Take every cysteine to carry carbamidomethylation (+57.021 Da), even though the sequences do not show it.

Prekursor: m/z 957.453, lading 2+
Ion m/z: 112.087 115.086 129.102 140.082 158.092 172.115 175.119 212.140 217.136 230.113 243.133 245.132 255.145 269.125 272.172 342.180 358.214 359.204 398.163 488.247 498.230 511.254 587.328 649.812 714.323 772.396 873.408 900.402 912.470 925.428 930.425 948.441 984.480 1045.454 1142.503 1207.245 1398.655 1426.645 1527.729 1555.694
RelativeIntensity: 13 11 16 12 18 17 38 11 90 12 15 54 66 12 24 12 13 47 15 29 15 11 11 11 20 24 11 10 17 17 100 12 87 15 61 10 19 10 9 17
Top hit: MILEERPDGAGAGEESPR
How sure: confident
PTMs: none | Precursor neutral mass: 1912.891 Da
Identified fragments:
  175.119 y1
  272.172 y2
  359.204 y3
  488.247 y4
  873.408 y9
  930.425 y10
  1045.454 y11
  1142.503 y12
  649.812 y13++
  714.323 y14++
  245.132 b2
  358.214 b3
  772.396 b6
  984.480 b8
  1426.645 b14
  1555.694 b15
  158.092 y1-NH3
  255.145 y2-NH3
  342.180 y3-NH3
  217.136 a2
  948.441 precursor-H2O++
  243.133 int LE
  498.230 int ERPD
  112.087 imm(R-NH3)

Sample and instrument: Conditions of this sample: run type: standard. The experiment used HCD for fragmentation. No biological sample was used; the peptides were synthesised.